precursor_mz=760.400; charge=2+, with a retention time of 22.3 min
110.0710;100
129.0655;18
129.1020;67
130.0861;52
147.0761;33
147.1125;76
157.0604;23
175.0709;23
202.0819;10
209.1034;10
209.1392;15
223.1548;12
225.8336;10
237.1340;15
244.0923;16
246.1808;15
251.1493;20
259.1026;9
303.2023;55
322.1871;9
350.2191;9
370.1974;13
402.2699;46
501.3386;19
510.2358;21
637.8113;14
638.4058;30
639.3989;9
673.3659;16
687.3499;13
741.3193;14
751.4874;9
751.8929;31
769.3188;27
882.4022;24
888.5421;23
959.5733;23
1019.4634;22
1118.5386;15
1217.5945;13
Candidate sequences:
1. SSSNGQAHIHVVGVK | 0.99
PTMs: none
Monoisotopic mass: 1518.7903 Da
Matched intensity: 94%
Cleavages seen: 10 of 14
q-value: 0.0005
Source protein: AT-rich interactive domain-containing protein 2 (ARID2, Q68CP9)
Residues: 586-600
Species: Homo sapiens
Measured neutral mass: 1518.785 Da
Termini: one end was not made by the enzyme
Fragment assignments:
m/z 147.1125: y(1)
m/z 246.1808: y(2)
m/z 303.2023: y(3)
m/z 402.2699: y(4)
m/z 501.3386: y(5)
m/z 638.4058: y(6)
m/z 751.4874: y(7)
m/z 888.5421: y(8)
m/z 959.5733: y(9)
m/z 673.3659: y(13) 2+
m/z 175.0709: b(2)
m/z 769.3188: b(8)
m/z 882.4022: b(9)
m/z 1019.4634: b(10)
m/z 510.2358: b(10) 2+
m/z 1118.5386: b(11)
m/z 1217.5945: b(12)
m/z 637.8113: b(13) 2+
m/z 687.3499: b(14) 2+
m/z 129.1020: y(1)-H2O
m/z 130.0861: y(1)-NH3
m/z 157.0604: b(2)-H2O
m/z 244.0923: b(3)-H2O
m/z 147.0761: a(2)
m/z 751.8929: precursor-NH3 2+
m/z 202.0819: SN internal
m/z 209.1034: AH internal
m/z 209.1392: HV-CO internal
m/z 223.1548: HI-CO internal
m/z 237.1340: HV internal
m/z 251.1493: HI internal
m/z 259.1026: SNG internal
m/z 322.1871: AHI internal
m/z 350.2191: IHV internal
m/z 110.0710: imm H

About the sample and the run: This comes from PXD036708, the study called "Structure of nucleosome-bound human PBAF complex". Taxonomy: Homo sapiens. Recorded for this sample: strain: Expi293F; material: purified recombinant PBAF complex bound to acetylated nucleosome; treatment: DSS cross-linking with ADP-BeF3. The protease used was trypsin. Setup: Q Exactive, HCD.